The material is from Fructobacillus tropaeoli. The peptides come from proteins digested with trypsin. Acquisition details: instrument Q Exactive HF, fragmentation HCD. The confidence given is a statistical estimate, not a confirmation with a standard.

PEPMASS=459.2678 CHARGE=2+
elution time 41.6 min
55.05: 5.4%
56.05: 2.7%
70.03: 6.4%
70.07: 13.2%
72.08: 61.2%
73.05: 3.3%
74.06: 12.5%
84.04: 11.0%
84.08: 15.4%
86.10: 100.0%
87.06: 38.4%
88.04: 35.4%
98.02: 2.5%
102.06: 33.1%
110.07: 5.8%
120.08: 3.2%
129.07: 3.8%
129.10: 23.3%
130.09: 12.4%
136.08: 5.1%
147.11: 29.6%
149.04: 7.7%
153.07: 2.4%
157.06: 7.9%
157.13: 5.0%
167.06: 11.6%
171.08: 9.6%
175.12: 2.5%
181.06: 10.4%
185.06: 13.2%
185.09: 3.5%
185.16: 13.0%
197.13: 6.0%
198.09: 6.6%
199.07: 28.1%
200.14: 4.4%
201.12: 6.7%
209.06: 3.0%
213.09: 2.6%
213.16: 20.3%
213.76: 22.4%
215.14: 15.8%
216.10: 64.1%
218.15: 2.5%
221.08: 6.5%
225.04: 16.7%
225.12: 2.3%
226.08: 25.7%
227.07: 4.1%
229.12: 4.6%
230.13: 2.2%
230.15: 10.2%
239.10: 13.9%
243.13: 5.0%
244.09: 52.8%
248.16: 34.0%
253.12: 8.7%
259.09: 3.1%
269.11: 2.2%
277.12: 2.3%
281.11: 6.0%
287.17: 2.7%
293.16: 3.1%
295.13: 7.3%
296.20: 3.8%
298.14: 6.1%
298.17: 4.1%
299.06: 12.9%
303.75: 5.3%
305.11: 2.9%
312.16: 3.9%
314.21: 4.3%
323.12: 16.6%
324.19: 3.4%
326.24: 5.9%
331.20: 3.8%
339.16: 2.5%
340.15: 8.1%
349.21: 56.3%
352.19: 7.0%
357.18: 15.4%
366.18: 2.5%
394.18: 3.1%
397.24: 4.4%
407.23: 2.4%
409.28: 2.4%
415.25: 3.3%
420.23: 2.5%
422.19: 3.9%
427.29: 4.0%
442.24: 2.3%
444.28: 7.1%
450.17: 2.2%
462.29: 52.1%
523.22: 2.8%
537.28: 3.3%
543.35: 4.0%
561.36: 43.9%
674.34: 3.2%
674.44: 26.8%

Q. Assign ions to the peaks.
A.
- 147.11: y(1)
- 248.16: y(2)
- 349.21: y(3)
- 462.29: y(4)
- 561.36: y(5)
- 674.44: y(6)
- 244.09: b(2)
- 357.18: b(3)
- 129.10: y(1)-H2O
- 130.09: y(1)-NH3
- 230.15: y(2)-H2O
- 331.20: y(3)-H2O
- 444.28: y(4)-H2O
- 543.35: y(5)-H2O
- 226.08: b(2)-H2O
- 227.07: b(2)-NH3
- 339.16: b(3)-H2O
- 340.15: b(3)-NH3
- 87.06: a(1)
- 216.10: a(2)
- 185.16: LV-CO internal
- 197.13: IT-H2O internal
- 213.16: LV internal
- 215.14: IT internal
- 225.12: EL-H2O internal
- 243.13: EL internal
- 296.20: VIT-H2O internal
- 314.21: VIT internal
- 326.24: LVI internal
- 415.25: VITT internal
- 427.29: LVIT internal
- 72.08: immonium V
- 74.06: immonium T
- 84.04: immonium E-H2O
- 84.08: immonium K-NH3
- 86.10: immonium L/I
- 102.06: immonium E

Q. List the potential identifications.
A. NELVITTK
Conf.: 99%

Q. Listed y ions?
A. y1, y2, y3, y4, y5 and y6.

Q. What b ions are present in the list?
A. b2 and b3.

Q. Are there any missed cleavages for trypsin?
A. It has none.

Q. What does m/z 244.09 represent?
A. The signal at m/z 244.09 corresponds to b(2), namely the first 2 residues (NE), charge 1+.